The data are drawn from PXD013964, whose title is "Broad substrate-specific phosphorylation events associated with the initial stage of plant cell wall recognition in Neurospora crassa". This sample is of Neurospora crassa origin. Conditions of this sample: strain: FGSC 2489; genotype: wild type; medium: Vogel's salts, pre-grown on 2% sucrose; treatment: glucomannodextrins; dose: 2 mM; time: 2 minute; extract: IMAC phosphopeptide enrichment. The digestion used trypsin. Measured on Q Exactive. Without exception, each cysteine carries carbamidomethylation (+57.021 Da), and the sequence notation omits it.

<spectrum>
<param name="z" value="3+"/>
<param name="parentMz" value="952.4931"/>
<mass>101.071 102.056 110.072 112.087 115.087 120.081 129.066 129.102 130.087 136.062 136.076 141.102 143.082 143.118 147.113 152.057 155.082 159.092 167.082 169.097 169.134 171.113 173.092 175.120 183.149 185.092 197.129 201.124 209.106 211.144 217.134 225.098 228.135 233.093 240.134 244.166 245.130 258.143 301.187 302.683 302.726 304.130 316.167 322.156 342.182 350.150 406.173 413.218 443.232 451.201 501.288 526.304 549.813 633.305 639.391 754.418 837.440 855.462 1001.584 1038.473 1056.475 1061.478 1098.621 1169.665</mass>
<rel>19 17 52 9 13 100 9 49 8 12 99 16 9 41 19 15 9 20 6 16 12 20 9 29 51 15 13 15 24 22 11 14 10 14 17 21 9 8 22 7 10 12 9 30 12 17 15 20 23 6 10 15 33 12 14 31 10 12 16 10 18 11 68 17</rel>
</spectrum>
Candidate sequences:
#1 WYTTVYNQPIYSAVAPPFALLDTPK, very likely
Error: -0.2 ppm
Backbone bonds with an ion: 8 of 24
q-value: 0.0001
Measured neutral mass: 2854.457 Da
Annotation:
- 101.071: immonium Q
- 120.081: immonium F
- 129.102: y1-H2O
- 130.087: y1-NH3
- 136.076: immonium Y
- 147.113: y1
- 159.092: immonium W
- 240.134: internal SAV-H2O
- 244.166: y2
- 258.143: internal SAV
- 316.167: internal PFA
- 322.156: a2
- 342.182: internal PPF
- 350.150: b2
- 406.173: internal YNQ
- 413.218: internal APPF
- 451.201: b3
- 501.288: y9 2+
- 526.304: internal PPFAL
- 549.813: y10 2+
- 633.305: b5-H2O
- 639.391: internal PPFALL
- 1038.473: b8-H2O
- 1056.475: b8
- 1098.621: y10
- 1169.665: y11